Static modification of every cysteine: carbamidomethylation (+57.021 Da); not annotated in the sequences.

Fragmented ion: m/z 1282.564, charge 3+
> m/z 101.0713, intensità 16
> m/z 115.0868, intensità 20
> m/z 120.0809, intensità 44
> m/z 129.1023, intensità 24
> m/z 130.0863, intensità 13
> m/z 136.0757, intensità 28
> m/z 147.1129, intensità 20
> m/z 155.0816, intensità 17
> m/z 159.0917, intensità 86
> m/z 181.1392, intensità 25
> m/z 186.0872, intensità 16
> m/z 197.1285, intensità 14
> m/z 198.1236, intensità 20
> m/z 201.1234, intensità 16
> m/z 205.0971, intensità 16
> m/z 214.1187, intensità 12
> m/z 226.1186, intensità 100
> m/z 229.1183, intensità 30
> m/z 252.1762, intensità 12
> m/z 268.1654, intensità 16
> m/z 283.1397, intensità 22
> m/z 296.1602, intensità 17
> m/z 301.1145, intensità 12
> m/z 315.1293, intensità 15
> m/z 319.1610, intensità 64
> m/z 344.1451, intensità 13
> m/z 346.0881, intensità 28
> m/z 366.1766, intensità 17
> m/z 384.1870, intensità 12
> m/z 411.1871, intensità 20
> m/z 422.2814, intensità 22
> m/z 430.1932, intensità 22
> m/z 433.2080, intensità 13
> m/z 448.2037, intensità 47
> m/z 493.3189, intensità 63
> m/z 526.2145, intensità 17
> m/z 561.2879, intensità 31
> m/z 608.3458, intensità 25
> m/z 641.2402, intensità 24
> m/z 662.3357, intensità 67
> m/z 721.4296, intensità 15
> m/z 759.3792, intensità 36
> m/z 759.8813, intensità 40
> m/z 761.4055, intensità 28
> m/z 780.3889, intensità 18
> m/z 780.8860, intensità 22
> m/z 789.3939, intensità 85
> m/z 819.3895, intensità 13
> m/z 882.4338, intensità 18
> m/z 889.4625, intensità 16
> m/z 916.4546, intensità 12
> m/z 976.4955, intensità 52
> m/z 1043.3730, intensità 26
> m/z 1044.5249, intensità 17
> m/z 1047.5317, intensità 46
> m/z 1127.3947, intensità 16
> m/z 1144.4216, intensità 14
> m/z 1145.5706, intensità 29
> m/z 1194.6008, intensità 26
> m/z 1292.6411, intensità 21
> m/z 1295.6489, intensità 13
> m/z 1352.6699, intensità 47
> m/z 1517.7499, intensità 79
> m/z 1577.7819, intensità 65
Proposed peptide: Q[Deamidated]AIDDDCNQTGQMTAGFLDWPQGTFASQVTLEGDK
Estimated confidence: tentative, 50%
Other candidates: QAIDDDCN[Deamidated]QTGQMTAGFLDWPQGTFASQVTLEGDK [doubtful, 15%]; QAIDDDCNQTGQ[Deamidated]MTAGFLDWPQGTFASQVTLEGDK [doubtful, 10%]; QAIDDDCNQ[Deamidated]TGQMTAGFLDWPQGTFASQVTLEGDK [doubtful, 10%]; another sequence or form [doubtful, 15%]
From protein: Electron transfer flavoprotein subunit beta (ETFB, P38117) | Species: Homo sapiens
Matched peaks, assuming the first: 147.1129 is y1 | 319.1610 is y3 | 448.2037 is y4 | 561.2879 is y5 | 662.3357 is y6 | 761.4055 is y7 | 889.4625 is y8 | 976.4955 is y9 | 1047.5317 is y10 | 1194.6008 is y11 | 1295.6489 is y12 | 1352.6699 is y13 | 1577.7819 is y15 | 789.3939 is y15^2+ | 882.4338 is y16^2+ | 129.1023 is y1-18 | 130.0863 is y1-17 | 430.1932 is y4-18 | 780.3889 is y15-18^2+ | 780.8860 is y15-17^2+ | 296.1602 is b3-18 | 411.1871 is b4-18 | 526.2145 is b5-18 | 641.2402 is b6-18 | 1043.3730 is b9-18 | 1144.4216 is b10-18 | 186.0872 is internal GQ | 198.1236 is internal PQ-28 | 201.1234 is internal VT | 205.0971 is internal GF | 226.1186 is internal PQ | 229.1183 is internal ID | 283.1397 is internal PQG | 344.1451 is internal IDD | 346.0881 is internal DDD | 384.1870 is internal PQGT | 433.2080 is internal GFLD | 101.0713 is Q immonium | 120.0809 is F immonium | 159.0917 is W immonium

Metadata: Biological source: Homo sapiens. Sample conditions: material: T lymphocyte nuclei; extract: TiO2 phosphopeptide enrichment; silac mix: resting vs IL-2 stimulated 5 min. Peptides were generated by digestion with trypsin. Precursor fragmentation: HCD.